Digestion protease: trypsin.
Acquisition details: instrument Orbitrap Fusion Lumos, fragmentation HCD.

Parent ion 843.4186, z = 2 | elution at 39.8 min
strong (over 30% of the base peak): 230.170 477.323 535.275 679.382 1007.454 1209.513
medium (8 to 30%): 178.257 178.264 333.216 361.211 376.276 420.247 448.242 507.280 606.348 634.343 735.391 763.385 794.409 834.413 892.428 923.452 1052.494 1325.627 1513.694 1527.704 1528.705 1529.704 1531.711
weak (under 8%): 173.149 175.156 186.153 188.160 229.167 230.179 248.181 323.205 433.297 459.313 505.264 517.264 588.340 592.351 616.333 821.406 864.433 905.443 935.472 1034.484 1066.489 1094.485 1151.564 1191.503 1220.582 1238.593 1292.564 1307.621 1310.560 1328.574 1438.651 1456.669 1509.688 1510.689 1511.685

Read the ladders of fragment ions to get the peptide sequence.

Precursor m/z 843.4186, charge 2+, neutral mass 1684.823 Da.

Starting from water plus a proton (19.018), the y series reads from the C-terminus:
y1 376.276: +357.258 = K(+229.16)
y2 477.323: +101.047 = T
y3 592.351: +115.028 = D
y4 679.382: +87.031 = S
y5 794.409: +115.027 = D
y6 923.452: +129.043 = E
y7 1052.494: +129.042 = E
y8 1151.564: +99.070 = V
y9 1238.593: +87.029 = S
y10 1325.627: +87.034 = S
End of the y ladder to MH+: 360.20 = M with the terminal +229.16

b series, reading in from the N-terminus, initial value a proton (1.007):
b1 361.211: +360.204 = M with the terminal +229.16
b2 448.242: +87.031 = S
b3 535.275: +87.033 = S
b4 634.343: +99.068 = V
b5 763.385: +129.042 = E
b6 892.428: +129.043 = E
b7 1007.454: +115.026 = D
b8 1094.485: +87.031 = S
b9 1209.513: +115.028 = D
b10 1310.560: +101.047 = T
Subtract the last b ion from the whole peptide (MH+, less water): 357.26 = K(+229.16)

matched_peptide = [+229.1629]-MSSVEEDSDTK[+229.1629]; calculated_mass = 1684.823 Da.

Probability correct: 99%
Labelled peaks:
m/z 230.170: intact tag
m/z 333.216: a(1)
m/z 361.211: b(1)
m/z 376.276: y(1)
m/z 420.247: a(2)
m/z 448.242: b(2)
m/z 459.313: y(2)-H2O
m/z 477.323: y(2)
m/z 507.280: a(3)
m/z 517.264: b(3)-H2O
m/z 535.275: b(3)
m/z 592.351: y(3)
m/z 606.348: a(4)
m/z 616.333: b(4)-H2O
m/z 634.343: b(4)
m/z 679.382: y(4)
m/z 735.391: a(5)
m/z 763.385: b(5)
m/z 794.409: y(5)
m/z 834.413: p-H2O²⁺
m/z 864.433: a(6)
m/z 892.428: b(6)
m/z 905.443: y(6)-H2O
m/z 923.452: y(6)
m/z 1007.454: b(7)
m/z 1034.484: y(7)-H2O
m/z 1052.494: y(7)
m/z 1066.489: a(8)
m/z 1094.485: b(8)
m/z 1151.564: y(8)
m/z 1191.503: b(9)-H2O
m/z 1209.513: b(9)
m/z 1220.582: y(9)-H2O
m/z 1238.593: y(9)
m/z 1307.621: y(10)-H2O
m/z 1310.560: b(10)
m/z 1325.627: y(10)